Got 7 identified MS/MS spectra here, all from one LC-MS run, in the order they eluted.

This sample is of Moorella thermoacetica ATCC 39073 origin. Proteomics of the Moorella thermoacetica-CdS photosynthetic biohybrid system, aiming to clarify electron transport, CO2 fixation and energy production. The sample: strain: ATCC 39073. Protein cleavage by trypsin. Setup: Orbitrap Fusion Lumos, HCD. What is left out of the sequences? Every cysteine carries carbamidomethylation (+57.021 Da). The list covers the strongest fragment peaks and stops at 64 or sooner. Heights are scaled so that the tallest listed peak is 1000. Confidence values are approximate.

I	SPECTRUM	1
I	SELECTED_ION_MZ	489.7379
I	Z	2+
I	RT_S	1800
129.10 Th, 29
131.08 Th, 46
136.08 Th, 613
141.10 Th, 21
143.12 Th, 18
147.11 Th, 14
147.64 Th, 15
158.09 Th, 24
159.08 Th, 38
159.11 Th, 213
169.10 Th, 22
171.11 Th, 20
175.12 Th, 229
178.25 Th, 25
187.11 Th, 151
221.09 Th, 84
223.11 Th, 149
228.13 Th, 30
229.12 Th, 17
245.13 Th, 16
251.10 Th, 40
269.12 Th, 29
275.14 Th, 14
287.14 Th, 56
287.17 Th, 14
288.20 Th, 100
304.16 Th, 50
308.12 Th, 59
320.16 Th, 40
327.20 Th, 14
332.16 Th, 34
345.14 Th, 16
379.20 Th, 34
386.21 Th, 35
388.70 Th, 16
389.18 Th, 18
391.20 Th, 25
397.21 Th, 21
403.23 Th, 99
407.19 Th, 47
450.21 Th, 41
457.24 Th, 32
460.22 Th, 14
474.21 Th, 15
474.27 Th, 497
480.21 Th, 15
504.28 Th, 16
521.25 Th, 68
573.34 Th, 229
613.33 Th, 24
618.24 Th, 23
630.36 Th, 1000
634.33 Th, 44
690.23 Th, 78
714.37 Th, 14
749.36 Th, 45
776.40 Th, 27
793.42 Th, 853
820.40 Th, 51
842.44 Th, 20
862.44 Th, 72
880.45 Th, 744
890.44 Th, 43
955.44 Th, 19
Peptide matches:
1. SAADLAGSMR, probability 90%
Chemical formula: C38H67N13O15S; Calculated mass: 977.4600 Da; Specificity: one end was not made by the enzyme
Labelled peaks: 131.08: a2, 158.09: y1-NH3, 159.08: b2, 175.12: y1, 345.14: b4, 450.21: y4, 521.25: y5, 634.33: y6, 749.36: y7, 820.40: y8

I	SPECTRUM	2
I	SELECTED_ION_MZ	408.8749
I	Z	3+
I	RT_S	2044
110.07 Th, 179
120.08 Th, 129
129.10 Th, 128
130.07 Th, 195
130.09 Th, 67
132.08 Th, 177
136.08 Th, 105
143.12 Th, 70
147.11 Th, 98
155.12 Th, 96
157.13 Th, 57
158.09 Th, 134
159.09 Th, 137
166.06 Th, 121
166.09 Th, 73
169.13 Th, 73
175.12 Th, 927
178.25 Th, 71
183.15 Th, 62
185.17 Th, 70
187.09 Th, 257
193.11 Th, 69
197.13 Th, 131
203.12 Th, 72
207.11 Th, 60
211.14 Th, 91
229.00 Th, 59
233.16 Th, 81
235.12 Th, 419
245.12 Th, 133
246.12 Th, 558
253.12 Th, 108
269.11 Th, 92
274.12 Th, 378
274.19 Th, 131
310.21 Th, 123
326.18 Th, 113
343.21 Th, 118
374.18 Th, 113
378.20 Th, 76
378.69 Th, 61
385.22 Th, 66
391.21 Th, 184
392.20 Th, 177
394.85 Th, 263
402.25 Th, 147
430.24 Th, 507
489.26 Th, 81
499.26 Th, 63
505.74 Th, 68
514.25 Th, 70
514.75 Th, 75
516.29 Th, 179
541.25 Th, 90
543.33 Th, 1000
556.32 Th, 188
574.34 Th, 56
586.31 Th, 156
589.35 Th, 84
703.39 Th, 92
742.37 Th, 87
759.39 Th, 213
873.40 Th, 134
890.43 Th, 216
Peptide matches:
1. VPHMGWNQVR picked at isotope +1, probability 99%
Chemical formula: C54H82N18O13S; Calculated mass: 1222.6029 Da
Labelled peaks: 110.07: imm. H, 158.09: y1-NH3, 159.09: imm. W, 169.13: a2, 175.12: y1, 197.13: b2, 274.19: y2, 385.22: y3-NH3, 402.25: y3, 505.74: y8-NH3++, 514.25: y8++, 514.75: y8++ iso1, 516.29: y4, 742.37: y6-NH3, 759.39: y6, 873.40: y7-NH3, 890.43: y7

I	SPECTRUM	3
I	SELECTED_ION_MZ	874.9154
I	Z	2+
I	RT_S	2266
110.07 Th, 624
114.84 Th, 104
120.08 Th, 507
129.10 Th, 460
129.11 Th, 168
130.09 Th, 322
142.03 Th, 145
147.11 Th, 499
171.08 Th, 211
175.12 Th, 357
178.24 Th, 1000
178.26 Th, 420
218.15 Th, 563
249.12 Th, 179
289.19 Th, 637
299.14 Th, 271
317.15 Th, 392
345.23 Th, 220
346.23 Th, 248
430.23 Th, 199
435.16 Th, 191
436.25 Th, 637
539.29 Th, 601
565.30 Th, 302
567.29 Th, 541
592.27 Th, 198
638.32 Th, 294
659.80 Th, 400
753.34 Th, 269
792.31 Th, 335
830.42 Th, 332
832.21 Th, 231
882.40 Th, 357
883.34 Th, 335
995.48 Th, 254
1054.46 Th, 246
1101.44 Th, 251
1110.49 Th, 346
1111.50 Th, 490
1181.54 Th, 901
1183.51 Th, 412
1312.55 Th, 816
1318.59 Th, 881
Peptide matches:
1. STQLHADETAEEFAAK picked at isotope +1, probability 99%
Chemical formula: C74H114N20O29; Calculated mass: 1746.8061 Da
Labelled peaks: 110.07: imm. H, 120.08: imm. F, 129.10: y1-H2O, 130.09: y1-NH3, 147.11: y1, 171.08: b2-H2O, 218.15: y2, 289.19: y3, 299.14: b3-H2O, 317.15: b3, 430.23: b4, 436.25: y4, 539.29: a5, 565.30: y5, 567.29: b5, 592.27: b11++, 638.32: b6, 659.80: y12++, 753.34: b7, 882.40: b8, 995.48: y9, 1110.49: y10, 1111.50: y10 iso1, 1181.54: y11, 1183.51: b11, 1312.55: b12, 1318.59: y12

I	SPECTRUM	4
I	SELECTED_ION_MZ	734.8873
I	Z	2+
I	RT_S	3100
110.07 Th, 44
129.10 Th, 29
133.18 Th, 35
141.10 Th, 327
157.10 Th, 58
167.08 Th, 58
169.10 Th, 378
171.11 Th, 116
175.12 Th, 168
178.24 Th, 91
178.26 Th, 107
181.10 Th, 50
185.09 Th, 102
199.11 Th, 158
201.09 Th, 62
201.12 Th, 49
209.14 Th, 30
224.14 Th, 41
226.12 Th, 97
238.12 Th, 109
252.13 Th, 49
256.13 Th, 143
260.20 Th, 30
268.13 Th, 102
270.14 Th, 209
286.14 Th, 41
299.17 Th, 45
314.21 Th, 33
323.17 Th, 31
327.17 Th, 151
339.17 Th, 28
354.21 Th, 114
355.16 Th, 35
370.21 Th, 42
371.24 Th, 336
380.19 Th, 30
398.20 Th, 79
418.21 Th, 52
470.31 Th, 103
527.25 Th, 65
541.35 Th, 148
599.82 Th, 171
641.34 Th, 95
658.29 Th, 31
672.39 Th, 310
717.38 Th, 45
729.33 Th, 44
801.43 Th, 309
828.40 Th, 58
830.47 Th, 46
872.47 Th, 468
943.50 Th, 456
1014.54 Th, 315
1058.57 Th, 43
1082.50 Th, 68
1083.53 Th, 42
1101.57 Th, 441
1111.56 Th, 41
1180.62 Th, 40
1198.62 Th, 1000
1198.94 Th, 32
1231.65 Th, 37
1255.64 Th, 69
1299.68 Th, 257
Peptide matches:
1. APTPSAAAEMAVPVR picked at isotope +1, probability 99%
Chemical formula: C63H106N18O20S; Calculated mass: 1466.7551 Da
Labelled peaks: 141.10: a2, 157.10: int. PS-CO, 167.08: int. PS-H2O, 169.10: b2, 171.11: int. AV, 175.12: y1, 181.10: int. PT-H2O, 185.09: int. PS, 199.11: int. PT, 201.09: int. AE, 238.12: int. PSA-H2O, 252.13: b3-H2O, 256.13: int. PSA, 268.13: int. TPS-H2O, 270.14: b3, 286.14: int. TPS, 327.17: int. PSAA, 354.21: y3-NH3, 371.24: y3, 398.20: int. PSAAA, 470.31: y4, 527.25: int. PSAAAE, 541.35: y5, 599.82: y12++, 641.34: y13-H2O++, 672.39: y6, 801.43: y7, 872.47: y8, 943.50: y9, 1014.54: y10, 1101.57: y11, 1180.62: y12-H2O, 1198.62: y12, 1299.68: y13

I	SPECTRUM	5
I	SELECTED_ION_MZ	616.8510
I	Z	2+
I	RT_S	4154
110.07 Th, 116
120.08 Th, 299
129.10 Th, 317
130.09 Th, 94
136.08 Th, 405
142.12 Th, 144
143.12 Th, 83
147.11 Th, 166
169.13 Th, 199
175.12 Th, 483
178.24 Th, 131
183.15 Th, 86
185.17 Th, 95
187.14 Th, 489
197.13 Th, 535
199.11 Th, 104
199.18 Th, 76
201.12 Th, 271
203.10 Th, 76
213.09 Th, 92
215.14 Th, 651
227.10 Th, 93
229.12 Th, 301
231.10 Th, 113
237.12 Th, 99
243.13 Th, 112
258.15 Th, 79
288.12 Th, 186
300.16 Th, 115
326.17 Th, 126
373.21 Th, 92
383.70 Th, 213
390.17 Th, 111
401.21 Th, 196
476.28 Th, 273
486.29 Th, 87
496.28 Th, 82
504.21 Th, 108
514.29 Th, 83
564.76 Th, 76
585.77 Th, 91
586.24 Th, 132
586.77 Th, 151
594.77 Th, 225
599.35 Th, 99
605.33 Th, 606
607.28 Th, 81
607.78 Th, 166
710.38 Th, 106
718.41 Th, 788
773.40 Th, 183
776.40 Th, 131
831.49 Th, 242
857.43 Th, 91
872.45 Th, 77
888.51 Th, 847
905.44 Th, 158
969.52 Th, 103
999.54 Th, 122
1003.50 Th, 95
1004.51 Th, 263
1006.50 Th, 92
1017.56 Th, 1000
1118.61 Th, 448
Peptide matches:
1. ITEGLIETLSR picked at isotope +1, probability 99%
Chemical formula: C53H94N14O19; Calculated mass: 1230.6820 Da
Labelled peaks: 175.12: y1, 187.14: a2, 197.13: b2-H2O, 201.12: int. LS, 203.10: int. TE-CO, 213.09: int. TE-H2O, 215.14: b2, 231.10: int. TE, 243.13: int. IE, 288.12: int. TEG, 300.16: int. EGL, 326.17: b3-H2O, 373.21: a4, 401.21: b4, 476.28: y4, 486.29: a5, 496.28: b5-H2O, 514.29: b5, 605.33: y5, 718.41: y6, 831.49: y7, 888.51: y8, 999.54: y9-H2O, 1017.56: y9, 1118.61: y10

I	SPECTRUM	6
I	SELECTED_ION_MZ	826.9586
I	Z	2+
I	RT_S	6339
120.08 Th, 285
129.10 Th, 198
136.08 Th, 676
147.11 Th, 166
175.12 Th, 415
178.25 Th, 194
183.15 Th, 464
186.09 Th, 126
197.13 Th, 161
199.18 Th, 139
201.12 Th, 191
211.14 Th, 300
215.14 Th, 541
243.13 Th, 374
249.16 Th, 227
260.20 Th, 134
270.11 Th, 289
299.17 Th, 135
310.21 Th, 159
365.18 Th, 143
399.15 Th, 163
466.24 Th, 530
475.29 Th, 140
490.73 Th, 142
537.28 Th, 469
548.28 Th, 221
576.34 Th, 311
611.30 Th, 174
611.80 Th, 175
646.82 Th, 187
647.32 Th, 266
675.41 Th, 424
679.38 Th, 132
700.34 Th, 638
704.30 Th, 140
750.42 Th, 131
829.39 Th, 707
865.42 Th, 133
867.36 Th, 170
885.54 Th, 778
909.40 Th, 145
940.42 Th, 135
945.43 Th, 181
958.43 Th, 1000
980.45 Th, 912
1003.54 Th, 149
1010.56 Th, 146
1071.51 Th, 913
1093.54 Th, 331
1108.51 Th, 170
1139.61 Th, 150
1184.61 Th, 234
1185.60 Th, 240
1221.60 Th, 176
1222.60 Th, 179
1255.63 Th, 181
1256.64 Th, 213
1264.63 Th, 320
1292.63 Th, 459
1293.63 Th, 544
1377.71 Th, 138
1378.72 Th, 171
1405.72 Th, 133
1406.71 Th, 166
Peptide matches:
1. QGLTLEFLASQGFLK picked at isotope +1, probability 85%
Chemical formula: C77H122N18O22; Calculated mass: 1650.8981 Da
Labelled peaks: 120.08: imm. F, 129.10: y1-H2O, 147.11: y1, 186.09: b2, 260.20: y2, 299.17: b3, 679.38: y6, 750.42: y7, 1010.56: y9, 1139.61: y10

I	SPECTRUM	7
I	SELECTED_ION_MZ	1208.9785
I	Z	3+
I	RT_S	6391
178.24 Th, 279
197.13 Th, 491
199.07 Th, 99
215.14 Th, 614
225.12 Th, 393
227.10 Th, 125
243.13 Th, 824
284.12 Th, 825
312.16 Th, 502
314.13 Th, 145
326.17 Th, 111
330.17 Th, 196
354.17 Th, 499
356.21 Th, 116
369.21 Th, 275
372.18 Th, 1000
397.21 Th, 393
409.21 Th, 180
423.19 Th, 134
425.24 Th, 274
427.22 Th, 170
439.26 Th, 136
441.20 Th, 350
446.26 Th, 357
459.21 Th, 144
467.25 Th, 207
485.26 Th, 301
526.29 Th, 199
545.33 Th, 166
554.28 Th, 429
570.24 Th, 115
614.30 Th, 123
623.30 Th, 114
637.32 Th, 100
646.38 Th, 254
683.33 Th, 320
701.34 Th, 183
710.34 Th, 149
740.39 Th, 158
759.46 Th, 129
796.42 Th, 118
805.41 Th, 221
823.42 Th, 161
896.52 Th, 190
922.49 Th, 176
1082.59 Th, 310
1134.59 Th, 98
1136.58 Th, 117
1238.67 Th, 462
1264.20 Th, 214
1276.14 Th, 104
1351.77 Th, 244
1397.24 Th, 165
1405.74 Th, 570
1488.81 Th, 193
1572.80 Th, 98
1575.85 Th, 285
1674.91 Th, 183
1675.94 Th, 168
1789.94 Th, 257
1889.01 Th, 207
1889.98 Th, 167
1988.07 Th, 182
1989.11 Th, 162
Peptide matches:
1. EIEIESLPADLPESIVVDVSHLGVGEHLTVGEIK picked at isotope +1, probability 99%
Chemical formula: C161H263N39O55; Calculated mass: 3622.8982 Da
Labelled peaks: 215.14: a2, 225.12: b2-H2O, 227.10: int. PE, 243.13: b2, 284.12: int. PAD, 312.16: int. IES-H2O, 314.13: int. PES, 326.17: int. DLP, 330.17: int. IES, 354.17: b3-H2O, 369.21: int. SLPA, 372.18: b3, 397.21: int. LPAD, 427.22: int. ESLP, 446.26: y4, 459.21: int. EIES, 467.25: b4-H2O, 485.26: b4, 526.29: int. PESIV, 545.33: y5, 614.30: b5, 623.30: int. PADLPE, 646.38: y6, 683.33: b6-H2O, 701.34: b6, 759.46: y7, 796.42: b7-H2O, 896.52: y8, 1082.59: y10, 1238.67: y12, 1264.20: y24++, 1351.77: y13, 1397.24: y27-NH3++, 1405.74: y27++, 1488.81: y14, 1575.85: y15, 1674.91: y16, 1789.94: y17, 1889.01: y18, 1988.07: y19